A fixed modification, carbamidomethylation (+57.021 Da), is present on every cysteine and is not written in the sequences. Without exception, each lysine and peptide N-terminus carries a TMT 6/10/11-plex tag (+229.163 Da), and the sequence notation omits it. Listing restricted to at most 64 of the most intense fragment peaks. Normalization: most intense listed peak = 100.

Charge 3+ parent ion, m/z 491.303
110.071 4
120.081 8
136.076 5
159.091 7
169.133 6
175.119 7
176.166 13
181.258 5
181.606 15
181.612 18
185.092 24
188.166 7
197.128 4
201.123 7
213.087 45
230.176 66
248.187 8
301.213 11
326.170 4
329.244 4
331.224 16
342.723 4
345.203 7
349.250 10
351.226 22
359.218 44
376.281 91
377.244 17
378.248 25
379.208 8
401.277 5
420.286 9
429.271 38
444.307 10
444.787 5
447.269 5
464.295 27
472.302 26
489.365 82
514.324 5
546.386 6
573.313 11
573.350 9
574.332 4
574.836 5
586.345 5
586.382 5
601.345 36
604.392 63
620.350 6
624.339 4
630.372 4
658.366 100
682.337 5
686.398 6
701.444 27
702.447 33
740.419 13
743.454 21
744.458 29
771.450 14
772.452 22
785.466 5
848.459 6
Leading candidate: EIEGLPDLK (very strong)
Molecular formula: C61[13C]8H116N12[15N]2O20
Calculated monoisotopic mass: 1470.8699 Da
Share of listed intensity explained: 55%
Bond coverage: 8 of 8
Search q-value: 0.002
Source protein: Aconitate hydratase B (acnB, P36683)
Location: 580-588
Order taken from the database: none
Peak labels:
185.092 → int. PD-CO
213.087 → int. PD
331.224 → a1
351.226 → y4(2+)
359.218 → b1
376.281 → y1
444.307 → a2
472.302 → b2
489.365 → y2
573.350 → a3
586.382 → y3-H2O
601.345 → b3
604.392 → y3
630.372 → a4
658.366 → b4
701.444 → y4
743.454 → a5
771.450 → b5

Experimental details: Organism(s): Escherichia coli. Conditions of this sample: strain: DH5-alpha; material: cell lysate digest; medium: LB broth. The digestion used trypsin. The peptide ions were fragmented by HCD; the mass spectrometer was Orbitrap Fusion.